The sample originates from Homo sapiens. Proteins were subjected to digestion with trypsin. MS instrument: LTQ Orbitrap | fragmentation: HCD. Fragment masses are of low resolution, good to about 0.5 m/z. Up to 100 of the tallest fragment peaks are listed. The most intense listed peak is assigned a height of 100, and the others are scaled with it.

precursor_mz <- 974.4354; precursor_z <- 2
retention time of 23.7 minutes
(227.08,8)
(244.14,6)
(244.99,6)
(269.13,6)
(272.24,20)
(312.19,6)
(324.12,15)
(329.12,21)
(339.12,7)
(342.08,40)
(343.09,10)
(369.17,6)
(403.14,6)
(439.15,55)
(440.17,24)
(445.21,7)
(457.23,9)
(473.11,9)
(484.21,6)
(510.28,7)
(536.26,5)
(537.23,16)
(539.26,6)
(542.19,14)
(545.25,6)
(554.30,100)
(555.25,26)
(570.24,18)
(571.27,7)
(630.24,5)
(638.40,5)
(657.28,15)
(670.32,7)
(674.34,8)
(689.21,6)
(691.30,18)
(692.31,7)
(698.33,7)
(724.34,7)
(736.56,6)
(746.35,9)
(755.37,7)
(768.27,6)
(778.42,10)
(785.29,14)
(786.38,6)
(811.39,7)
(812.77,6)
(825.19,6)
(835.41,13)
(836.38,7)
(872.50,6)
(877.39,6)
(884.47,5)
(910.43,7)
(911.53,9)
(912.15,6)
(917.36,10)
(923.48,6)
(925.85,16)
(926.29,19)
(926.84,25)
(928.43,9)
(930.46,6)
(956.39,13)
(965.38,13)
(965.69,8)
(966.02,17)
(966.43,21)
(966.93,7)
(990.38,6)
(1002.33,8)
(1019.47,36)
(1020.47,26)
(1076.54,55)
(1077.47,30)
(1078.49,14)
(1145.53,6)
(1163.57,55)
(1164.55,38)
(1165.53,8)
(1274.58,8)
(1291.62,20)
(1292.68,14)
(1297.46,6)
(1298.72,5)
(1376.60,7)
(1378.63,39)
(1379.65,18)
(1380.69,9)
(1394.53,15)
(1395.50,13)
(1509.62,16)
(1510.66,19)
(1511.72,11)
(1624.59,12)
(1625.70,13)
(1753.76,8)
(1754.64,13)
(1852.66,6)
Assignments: y2 at 272.24, y3 at 329.12, y4 at 457.23, y5 at 554.30, y6 at 691.30, y7 at 778.42, y8 at 835.41, y10 at 1019.47, y10++ at 510.28, y11 at 1076.54, y12 at 1163.57, y13 at 1291.62, y14 at 1378.63, y15 at 1509.62, y15++ at 755.37, y16 at 1624.59, y16++ at 812.77, y17 at 1753.76, y17++ at 877.39, y18++ at 925.85, b3 at 324.12, b4 at 439.15, b5 at 570.24, b6 at 657.28, b7 at 785.29, b14 at 1394.53, y3-NH3 at 312.19, y5-H2O at 536.26, y5-NH3 at 537.23, y6-NH3 at 674.34, y12-H2O at 1145.53, y13-NH3 at 1274.58, b7-NH3 at 768.27, b14-H2O at 1376.60, a5 at 542.19, b15++ or y15-H2O++ at 746.35, precursor-H2O++ at 965.38, y5 13C at 555.25, b5 13C at 571.27, y6 13C at 692.31, b7 13C at 786.38, y8 13C at 836.38, y10 13C at 1020.47, y11 13C at 1077.47, y12 13C at 1164.55, y13 13C at 1292.68, y14 13C at 1379.65, b14 13C at 1395.50, y15 13C at 1510.66, y16 13C at 1625.70
Peptide candidates:
- PPEDMSQSGPSGSHPQGPR (prob. 0.99)
Formula: C79H122N26O30S
Monoisotopic mass: 1946.8541 Da
Mass error: +1.1 ppm
Bonds covered: 16 of 18
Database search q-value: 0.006
Taxon: Homo sapiens
Observed mass: 1946.856 Da
Stretches of unproven order: P10-S11, P18-R19